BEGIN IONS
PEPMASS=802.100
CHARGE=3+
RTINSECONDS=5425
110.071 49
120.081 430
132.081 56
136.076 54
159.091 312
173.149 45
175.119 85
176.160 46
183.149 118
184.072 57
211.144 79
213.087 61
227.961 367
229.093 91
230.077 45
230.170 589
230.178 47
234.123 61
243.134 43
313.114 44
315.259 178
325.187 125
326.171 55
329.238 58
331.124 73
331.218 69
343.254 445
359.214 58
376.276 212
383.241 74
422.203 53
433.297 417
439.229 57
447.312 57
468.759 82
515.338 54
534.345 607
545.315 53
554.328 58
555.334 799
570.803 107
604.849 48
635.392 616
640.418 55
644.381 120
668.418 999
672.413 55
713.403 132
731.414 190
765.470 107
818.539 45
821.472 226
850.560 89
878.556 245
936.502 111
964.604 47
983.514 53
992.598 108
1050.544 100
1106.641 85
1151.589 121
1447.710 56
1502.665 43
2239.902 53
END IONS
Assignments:
y1 376.276
y2 433.297
y3 534.345
y4 635.392
y5 821.472
y6 936.502
y7 1050.544
y8 1151.589
b1 343.254
b3 555.334
b4 668.418
b5 765.470
b6 878.556
b7 992.598
b8 1106.641
a1 315.259
a6 850.560
a7 964.604
LP-CO internal 183.149
LP internal 211.144
PD internal 213.087
NN internal 229.093
ND internal 230.077
TND-H2O internal 313.114
PIN internal 325.187
PDL internal 326.171
TND internal 331.124
PINN internal 439.229
imm(F) 120.081
imm(W) 159.091
tag ion 230.170
Best candidate: [TMT6plex]-IPDLPINNFTNDWTTGK[TMT6plex] (secure, 99%)
PTMs: a TMT 6/10/11-plex tag on the N-terminus and a TMT 6/10/11-plex tag on K17
Chemical formula: C104[13C]8H172N24[15N]2O32
Calculated monoisotopic mass: 2403.2840 Da
Share of listed intensity explained: 75%
Bonds covered: 15 of 16
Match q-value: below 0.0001
Species: Drosophila melanogaster
Measured neutral mass: 2403.278 Da

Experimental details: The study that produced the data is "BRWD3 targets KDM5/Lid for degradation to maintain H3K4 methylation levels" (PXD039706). Sample from Drosophila melanogaster. Enzymatic digestion was performed using trypsin. Spectra were acquired by HCD fragmentation; the instrument was Orbitrap Fusion.